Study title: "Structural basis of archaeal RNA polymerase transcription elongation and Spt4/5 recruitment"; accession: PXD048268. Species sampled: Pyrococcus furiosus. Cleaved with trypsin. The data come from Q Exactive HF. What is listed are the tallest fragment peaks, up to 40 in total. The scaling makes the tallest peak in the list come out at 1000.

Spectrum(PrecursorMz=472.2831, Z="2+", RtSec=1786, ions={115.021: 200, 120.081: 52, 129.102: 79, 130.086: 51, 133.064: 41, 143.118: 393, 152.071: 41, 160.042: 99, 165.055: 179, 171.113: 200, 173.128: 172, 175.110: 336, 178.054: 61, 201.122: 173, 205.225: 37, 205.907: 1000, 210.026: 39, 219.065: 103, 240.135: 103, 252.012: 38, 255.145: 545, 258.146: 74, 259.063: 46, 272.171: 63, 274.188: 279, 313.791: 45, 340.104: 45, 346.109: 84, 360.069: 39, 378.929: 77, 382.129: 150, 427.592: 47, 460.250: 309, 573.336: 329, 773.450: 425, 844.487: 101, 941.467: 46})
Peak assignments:
773.450	y7
143.118	a2
573.336	y5
460.250	y4
274.188	y2
171.113	b2
240.135	b3-H2O
844.487	y8
258.146	b3
Best match: VASLIGEVR (confident, 99%)
Elemental formula: C41H74N12O13
Bond coverage: 6 of 8
Taxon: Pyrococcus furiosus
Observed mass: 942.552 Da
Residues whose order the peaks leave open: G6-E7, V8-R9